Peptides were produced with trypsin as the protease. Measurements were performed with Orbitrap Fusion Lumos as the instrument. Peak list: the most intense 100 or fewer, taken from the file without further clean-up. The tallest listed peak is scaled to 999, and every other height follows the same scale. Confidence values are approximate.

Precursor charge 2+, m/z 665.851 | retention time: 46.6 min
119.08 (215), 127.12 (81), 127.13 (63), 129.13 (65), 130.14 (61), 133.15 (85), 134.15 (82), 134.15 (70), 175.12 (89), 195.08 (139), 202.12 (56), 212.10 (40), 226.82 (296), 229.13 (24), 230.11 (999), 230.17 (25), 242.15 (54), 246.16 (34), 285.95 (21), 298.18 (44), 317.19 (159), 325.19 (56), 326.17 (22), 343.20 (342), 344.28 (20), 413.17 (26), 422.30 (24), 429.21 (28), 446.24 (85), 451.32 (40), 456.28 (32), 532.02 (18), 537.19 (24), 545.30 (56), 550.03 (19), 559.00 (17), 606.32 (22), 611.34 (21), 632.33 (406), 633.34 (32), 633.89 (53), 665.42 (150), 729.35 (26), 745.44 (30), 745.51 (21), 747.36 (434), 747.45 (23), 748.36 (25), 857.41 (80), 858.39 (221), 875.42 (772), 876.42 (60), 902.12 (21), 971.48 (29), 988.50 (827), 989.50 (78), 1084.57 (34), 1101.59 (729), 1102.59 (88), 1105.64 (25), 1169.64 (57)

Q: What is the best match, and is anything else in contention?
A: {"TQLLQDSVEAAR": 0.99}

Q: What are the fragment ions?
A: 230.11 [b2], 988.50 [y9], 875.42 [y8], 1101.59 [y10], 747.36 [y7], 632.33 [y6], 343.20 [b3], 858.39 [y8-NH3], 317.19 [y3], 175.12 [y1], 1102.59 [y10 13C], 446.24 [y4], 133.15 [reporter], 134.15 [reporter], 127.12 [reporter], 857.41 [y8-H2O], 989.50 [y9 13C], 134.15 [reporter], 129.13 [reporter], 127.13 [reporter], 130.14 [reporter], 876.42 [y8 13C], 202.12 [a2], 545.30 [y5], 325.19 [b3-H2O], 242.15 [int(QL)], 212.10 [b2-H2O], 246.16 [y2], 1084.57 [y10-NH3], 456.28 [b4], 633.34 [y6 13C], 971.48 [y9-NH3], 429.21 [y4-NH3], 729.35 [y7-H2O], 748.36 [y7 13C], 229.13 [y2-NH3], 326.17 [b3-NH3], 606.32 [y11-H2O++]

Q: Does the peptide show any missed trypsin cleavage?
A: No missed cleavages.

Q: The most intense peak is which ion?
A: m/z 230.11 is labelled b2, which refers to the first 2 residues (TQ), charge 1+.

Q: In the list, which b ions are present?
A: b2, b3 and b4.

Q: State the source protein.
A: ATP synthase subunit b (atpF, Q6MGM3), residues 150 to 161.